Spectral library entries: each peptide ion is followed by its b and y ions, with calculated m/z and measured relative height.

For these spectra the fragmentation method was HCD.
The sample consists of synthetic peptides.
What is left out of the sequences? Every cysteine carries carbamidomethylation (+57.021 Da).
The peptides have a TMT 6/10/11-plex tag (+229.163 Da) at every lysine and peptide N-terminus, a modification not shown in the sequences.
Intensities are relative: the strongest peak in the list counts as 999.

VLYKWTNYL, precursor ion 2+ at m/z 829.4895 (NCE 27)
295.165 | 30 "y2"; 329.239 | 460 "b1"; 409.208 | 30 "y3"; 442.323 | 280 "b2"; 481.826 | 240 "b4(2+)"; 574.865 | 230 "b5(2+)"; 605.386 | 150 "b3"; 625.389 | 390 "b6(2+)"; 682.411 | 649 "b7(2+)"; 696.335 | 30 "y5";
763.942 | 999 "b8(2+)"; 1053.593 | 100 "y6"; 1148.723 | 30 "b5"; 1216.656 | 100 "y7"; 1329.740 | 180 "y8"

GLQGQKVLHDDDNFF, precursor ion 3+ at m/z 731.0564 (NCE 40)
166.086 | 70 "y1"; 287.192 | 90 "b1"; 313.155 | 50 "y2"; 400.276 | 160 "b2"; 528.334 | 140 "b3"; 535.840 | 959 "b6(2+)"; 585.374 | 999 "b7(2+)"; 641.916 | 689 "b8(2+)"; 710.445 | 60 "b9(2+)"; 713.414 | 80 "b5";
767.959 | 50 "b10(2+)"; 825.472 | 40 "b11(2+)"; 882.986 | 50 "b12(2+)"; 940.007 | 30 "b13(2+)"; 1070.672 | 20 "b6"; 1169.741 | 20 "b7"

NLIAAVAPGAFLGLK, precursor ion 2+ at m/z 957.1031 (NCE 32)
344.213 | 180 "b1"; 376.276 | 230 "y1"; 457.297 | 430 "b2"; 489.360 | 60 "y2"; 516.326 | 10 "y8(2+)"; 546.381 | 250 "y3"; 551.845 | 10 "y9(2+)"; 570.381 | 539 "b3"; 641.418 | 430 "b4"; 659.465 | 120 "y4";
712.456 | 559 "b5"; 806.534 | 100 "y5"; 811.524 | 679 "b6"; 877.571 | 40 "y6"; 882.561 | 789 "b7"; 934.592 | 60 "y7"; 1031.645 | 999 "y8"; 1036.635 | 20 "b9"; 1102.682 | 589 "y9"; 1107.672 | 40 "b10";
1201.751 | 200 "y10"; 1254.741 | 30 "b11"; 1272.788 | 220 "y11"; 1343.825 | 320 "y12"; 1367.825 | 30 "b12"; 1424.846 | 20 "b13"; 1456.909 | 120 "y13"; 1537.930 | 30 "b14"; 1569.993 | 40 "y14"

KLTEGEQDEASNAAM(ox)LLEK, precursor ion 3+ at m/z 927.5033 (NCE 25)
376.276 | 529 "y1"; 465.805 | 162 "b4(2+)"; 505.318 | 602 "y2"; 558.837 | 103 "b6(2+)"; 618.402 | 543 "y3"; 622.866 | 132 "b7(2+)"; 680.380 | 382 "b8(2+)"; 731.486 | 382 "y4"; 744.901 | 441 "b9(2+)"; 780.419 | 602 "b10(2+)";
823.935 | 294 "b11(2+)"; 878.522 | 367 "y5"; 880.957 | 514 "b12(2+)"; 916.476 | 999 "b13(2+)"; 949.559 | 455 "y6"; 951.994 | 749 "b14(2+)"; 1020.596 | 147 "y7"; 1025.512 | 382 "b15(2+)"; 1082.054 | 382 "b16(2+)"; 1134.639 | 88 "y8";
1138.596 | 279 "b17(2+)"; 1203.117 | 147 "b18(2+)"; 1221.671 | 220 "y9"; 1292.708 | 118 "y10"; 1488.795 | 88 "b9"

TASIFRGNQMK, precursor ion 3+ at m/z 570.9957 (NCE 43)
331.218 | 270 "b1"; 376.276 | 999 "y1"; 402.255 | 240 "b2"; 453.274 | 60 "b6(2+)"; 481.774 | 30 "y6(2+)"; 489.287 | 799 "b3"; 507.316 | 340 "y2"; 538.806 | 40 "b8(2+)"; 555.308 | 50 "y7(2+)"; 602.371 | 490 "b4";
602.835 | 70 "b9(2+)"; 611.850 | 40 "y8(2+)"; 635.375 | 100 "y3"; 655.366 | 80 "y9(2+)"; 668.356 | 40 "b10(2+)"; 690.885 | 90 "y10(2+)"; 749.440 | 190 "b5"; 806.439 | 220 "y5"; 962.562 | 20 "b7"

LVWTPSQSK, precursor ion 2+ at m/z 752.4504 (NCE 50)
343.254 | 999 "b1"; 376.276 | 140 "y1"; 442.323 | 420 "b2"; 463.308 | 120 "y2"; 591.366 | 30 "y3"; 628.402 | 70 "b3"; 678.398 | 60 "y4"; 729.450 | 20 "b4"; 775.451 | 90 "y5"

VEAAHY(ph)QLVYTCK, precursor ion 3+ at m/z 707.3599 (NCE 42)
329.239 | 70 "b1"; 369.211 | 829 "b5(2+)"; 376.276 | 270 "y1"; 458.281 | 150 "b2"; 490.726 | 739 "b6(2+)"; 529.318 | 350 "b3"; 536.306 | 290 "y2"; 554.755 | 759 "b7(2+)"; 600.355 | 999 "b4"; 611.297 | 80 "b8(2+)";
637.354 | 320 "y3"; 737.414 | 190 "b5"; 800.417 | 380 "y4"; 899.486 | 150 "y5"; 980.444 | 30 "b6"; 1012.570 | 50 "y6"; 1140.628 | 10 "y7"

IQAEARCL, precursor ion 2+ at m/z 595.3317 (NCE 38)
132.102 | 80 "y1"; 292.133 | 470 "y2"; 343.254 | 500 "b1"; 449.769 | 709 "b6(2+)"; 471.313 | 470 "b2"; 519.271 | 839 "y4"; 529.784 | 150 "b7(2+)"; 542.350 | 420 "b3"; 648.313 | 80 "y5"; 671.393 | 999 "b4";
719.350 | 220 "y6"; 742.430 | 320 "b5"; 847.409 | 519 "y7"

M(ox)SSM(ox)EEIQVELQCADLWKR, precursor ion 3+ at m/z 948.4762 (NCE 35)
175.119 | 333 "y1"; 359.732 | 48 "y3(2+)"; 377.206 | 119 "b1"; 416.274 | 999 "y4(2+)"; 464.238 | 48 "b2"; 473.787 | 48 "y5(2+)"; 509.306 | 48 "y6(2+)"; 532.377 | 71 "y2"; 551.270 | 71 "b3"; 589.321 | 95 "y7(2+)";
653.350 | 95 "y8(2+)"; 698.305 | 71 "b4"; 709.892 | 333 "y9(2+)"; 718.456 | 95 "y3"; 774.414 | 143 "y10(2+)"; 823.948 | 119 "y11(2+)"; 827.348 | 71 "b5"; 831.540 | 333 "y4"; 887.977 | 119 "y12(2+)"; 944.519 | 143 "y13(2+)";
946.567 | 119 "y5"; 956.390 | 214 "b6"; 1009.041 | 95 "y14(2+)"; 1017.604 | 166 "y6"; 1073.562 | 71 "y15(2+)"; 1177.635 | 309 "y7"; 1190.596 | 48 "y17(2+)"; 1197.533 | 48 "b8"; 1234.112 | 24 "y18(2+)"; 1305.693 | 238 "y8";
1418.778 | 190 "y9"; 1547.820 | 214 "y10"; 1646.889 | 119 "y11"; 1774.947 | 48 "y12"

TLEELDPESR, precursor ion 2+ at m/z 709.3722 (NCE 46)
175.119 | 430 "y1"; 262.151 | 929 "y2"; 331.218 | 390 "b1"; 391.194 | 30 "y3"; 444.302 | 180 "b2"; 488.246 | 999 "y4"; 573.345 | 340 "b3"; 702.387 | 260 "b4"; 815.471 | 30 "b5"; 930.498 | 100 "b6"

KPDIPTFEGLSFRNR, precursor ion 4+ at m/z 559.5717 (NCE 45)
175.119 | 130 "y1"; 289.162 | 50 "y2"; 294.218 | 90 "b1(2+)"; 296.669 | 10 "y4(2+)"; 340.185 | 10 "y5(2+)"; 400.258 | 999 "b3(2+)"; 425.238 | 110 "y7(2+)"; 456.800 | 190 "b4(2+)"; 489.759 | 10 "y8(2+)"; 505.326 | 70 "b5(2+)";
555.850 | 110 "b6(2+)"; 563.294 | 30 "y9(2+)"; 587.428 | 70 "b1"; 592.331 | 10 "y4"; 613.817 | 40 "y10(2+)"; 629.384 | 20 "b7(2+)"; 662.344 | 270 "y11(2+)"; 679.363 | 30 "y5"; 718.886 | 80 "y12(2+)"; 722.416 | 20 "b9(2+)";
776.399 | 20 "y13(2+)"; 799.508 | 80 "b3"; 824.926 | 20 "y14(2+)"; 849.469 | 50 "y7"; 912.592 | 20 "b4"; 978.512 | 20 "y8"; 1125.580 | 20 "y9"; 1226.628 | 20 "y10"; 1323.680 | 20 "y11"

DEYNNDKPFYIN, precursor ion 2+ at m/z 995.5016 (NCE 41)
133.061 | 20 "y1"; 246.145 | 10 "y2"; 345.197 | 450 "b1"; 409.208 | 20 "y3"; 474.240 | 430 "b2"; 637.303 | 200 "b3"; 653.329 | 30 "y5"; 669.341 | 310 "b7(2+)"; 717.867 | 120 "b8(2+)"; 751.346 | 210 "b4";
791.401 | 180 "b9(2+)"; 865.389 | 170 "b5"; 872.933 | 70 "b10(2+)"; 980.416 | 999 "b6"; 1010.587 | 70 "y6"; 1337.674 | 30 "b7"

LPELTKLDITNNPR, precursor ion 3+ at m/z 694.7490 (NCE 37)
175.119 | 110 "y1"; 272.172 | 180 "y2"; 343.254 | 999 "b1"; 386.215 | 30 "y3"; 500.258 | 20 "y4"; 569.350 | 80 "b3"; 570.873 | 100 "b6(2+)"; 601.305 | 50 "y5"; 627.415 | 50 "b7(2+)"; 650.383 | 40 "y9(2+)";
682.434 | 30 "b4"; 684.929 | 350 "b8(2+)"; 700.907 | 50 "y10(2+)"; 714.389 | 310 "y6"; 741.471 | 30 "b9(2+)"; 757.449 | 90 "y11(2+)"; 783.481 | 20 "b5"; 791.995 | 30 "b10(2+)"; 821.970 | 20 "y12(2+)"; 829.416 | 60 "y7";
849.016 | 70 "b11(2+)"; 870.496 | 619 "y13(2+)"; 906.038 | 60 "b12(2+)"; 942.500 | 40 "y8"; 954.564 | 30 "b13(2+)"

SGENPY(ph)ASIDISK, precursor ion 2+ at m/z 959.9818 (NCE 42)
317.202 | 280 "b1"; 374.224 | 260 "b2"; 376.276 | 589 "y1"; 463.308 | 529 "y2"; 503.266 | 809 "b3"; 576.392 | 589 "y3"; 617.309 | 999 "b4"; 691.419 | 270 "y4"; 714.362 | 130 "b5"; 804.503 | 140 "y5";
891.535 | 170 "y6"; 957.392 | 80 "b6"; 962.572 | 100 "y7"; 1028.429 | 70 "b7"; 1302.654 | 60 "y9"; 1343.572 | 50 "b10"